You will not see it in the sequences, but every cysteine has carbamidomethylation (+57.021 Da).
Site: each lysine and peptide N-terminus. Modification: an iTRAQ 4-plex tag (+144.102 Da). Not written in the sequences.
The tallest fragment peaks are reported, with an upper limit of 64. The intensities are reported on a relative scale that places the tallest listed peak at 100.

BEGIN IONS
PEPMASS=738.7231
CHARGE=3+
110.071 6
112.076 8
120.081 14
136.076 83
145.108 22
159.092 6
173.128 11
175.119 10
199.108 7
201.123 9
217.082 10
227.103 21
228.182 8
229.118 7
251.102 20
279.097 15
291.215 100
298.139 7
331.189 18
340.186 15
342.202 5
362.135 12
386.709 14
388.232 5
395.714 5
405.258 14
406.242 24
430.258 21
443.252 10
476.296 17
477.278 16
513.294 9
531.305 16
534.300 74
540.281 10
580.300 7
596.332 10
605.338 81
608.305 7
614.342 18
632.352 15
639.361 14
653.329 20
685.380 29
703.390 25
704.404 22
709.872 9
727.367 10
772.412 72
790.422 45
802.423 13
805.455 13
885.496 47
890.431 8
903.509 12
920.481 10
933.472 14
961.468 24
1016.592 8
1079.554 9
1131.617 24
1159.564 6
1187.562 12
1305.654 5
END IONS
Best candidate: WVTTASLLDYDTVAGADK (confidence 99%)
Modified residues: only the fixed ones
Chemical formula: C94[13C]6H156N22[15N]2O32
Monoisotopic mass: 2213.1459 Da
Precursor error: +0.7 ppm
Explained intensity: 72%
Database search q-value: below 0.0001
Protein match: Splicing factor 3B subunit 3 (Sf3b3, Q921M3)
Residues: 1032-1049
Stretches of unproven order: none
Identified fragments: [(291.215, "y1"), (136.076, "imm(Y)"), (605.338, "y5"), (534.300, "y4"), (772.412, "b6-H2O"), (885.496, "b7-H2O"), (790.422, "b6"), (685.380, "b5-H2O"), (703.390, "b5"), (406.242, "y2"), (1131.617, "b9"), (704.404, "y6"), (145.108, "cleaved tag"), (430.258, "b2"), (251.102, "DY-CO internal"), (331.189, "b1"), (614.342, "b4-H2O"), (477.278, "y3"), (531.305, "b3"), (279.097, "DY internal"), (632.352, "b4"), (805.455, "y7"), (903.509, "b7"), (173.128, "VT-CO internal"), (920.481, "y8"), (217.082, "DT internal"), (201.123, "VT internal"), (513.294, "b3-H2O"), (1016.592, "b8"), (229.118, "LD internal"), (159.092, "imm(W)"), (342.202, "LLD internal"), (388.232, "y2-H2O")]

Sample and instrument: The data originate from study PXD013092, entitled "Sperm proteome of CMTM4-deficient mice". This one is from Mus musculus. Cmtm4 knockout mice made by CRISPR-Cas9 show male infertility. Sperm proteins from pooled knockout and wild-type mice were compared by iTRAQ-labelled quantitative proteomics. The sample: material: sperm; itraq mix: Cmtm4 knockout and wild type. Proteolytic enzyme: trypsin. Source instrument: Q Exactive.